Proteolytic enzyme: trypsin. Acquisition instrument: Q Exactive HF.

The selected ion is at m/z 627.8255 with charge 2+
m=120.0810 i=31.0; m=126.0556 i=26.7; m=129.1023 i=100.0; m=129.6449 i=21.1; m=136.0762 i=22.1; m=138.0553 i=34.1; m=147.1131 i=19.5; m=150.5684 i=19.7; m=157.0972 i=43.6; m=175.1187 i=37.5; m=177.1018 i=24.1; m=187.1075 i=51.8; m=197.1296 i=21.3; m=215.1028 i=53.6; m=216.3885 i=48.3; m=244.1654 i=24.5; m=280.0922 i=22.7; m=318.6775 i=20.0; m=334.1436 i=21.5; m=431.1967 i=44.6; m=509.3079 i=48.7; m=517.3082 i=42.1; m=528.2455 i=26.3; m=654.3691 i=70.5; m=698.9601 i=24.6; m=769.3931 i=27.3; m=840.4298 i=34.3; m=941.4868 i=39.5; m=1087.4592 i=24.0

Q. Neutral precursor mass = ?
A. 1253.636 Da [(m/z − 1.00728) × 2].

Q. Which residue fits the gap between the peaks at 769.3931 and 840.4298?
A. Observed difference: 71.0367. Matching residue: alanine (A). Residue mass: 71.0371.

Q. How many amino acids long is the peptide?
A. Number of residues: 12.

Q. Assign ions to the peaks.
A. 175.1187 y1; 517.3082 y5; 654.3691 y6; 769.3931 y7; 840.4298 y8; 941.4868 y9; 215.1028 b2; 187.1075 a2

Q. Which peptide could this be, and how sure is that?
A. VDVTADHATVAR - 99%

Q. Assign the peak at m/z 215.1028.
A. That peak, m/z 215.1028, is b2: the first 2 residues (VD), charge 1+.

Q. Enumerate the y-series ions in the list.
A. y1, y5, y6, y7, y8 and y9.